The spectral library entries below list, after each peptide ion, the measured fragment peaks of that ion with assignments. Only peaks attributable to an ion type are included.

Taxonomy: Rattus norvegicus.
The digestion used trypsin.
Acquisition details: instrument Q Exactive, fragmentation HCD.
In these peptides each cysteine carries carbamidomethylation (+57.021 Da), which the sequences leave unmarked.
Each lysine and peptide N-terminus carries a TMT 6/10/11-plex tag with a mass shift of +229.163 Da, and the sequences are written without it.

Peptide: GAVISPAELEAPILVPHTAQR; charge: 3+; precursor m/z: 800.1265
<peaks>
(657.412 100) b5
(709.372 83) y6
(1131.661 74) y10
(954.543 69) b8
(570.380 54) b4
(457.297 47) b3
(298.139 34) internal PAE
(211.144 30) internal PI
(639.401 29) b5-H2O
(921.525 24) y8
(235.118 23) internal PH
(825.500 22) b7
(324.227 21) internal PIL
(808.441 21) y7
(169.097 20) internal PA
(183.149 19) internal PI-CO
(1202.701 18) y11
(692.348 16) y6-NH3
(1196.669 15) b10
(243.133 13) internal EL
(358.229 13) b2
(1267.707 13) b11
(1067.629 12) b9
(102.055 9) imm. E
(1331.746 9) y12
(355.191 8) y6++
(926.549 8) a8
(385.170 8) internal SPAE
(1034.606 7) y9
(629.416 6) a5
(429.303 4) a3
(411.222 4) internal PAEL
(542.387 4) a4
(175.119 4) y1
(475.261 4) y4
(215.139 4) internal EL-CO
(141.102 3) internal PA-CO
(256.129 3) internal SPA
(797.508 3) a7
(230.169 3) cleaved tag
(535.262 3) internal PHTAQ
(287.191 3) b1
(374.214 3) y3
(540.267 3) internal PAELE
</peaks>
Conf.: 0.99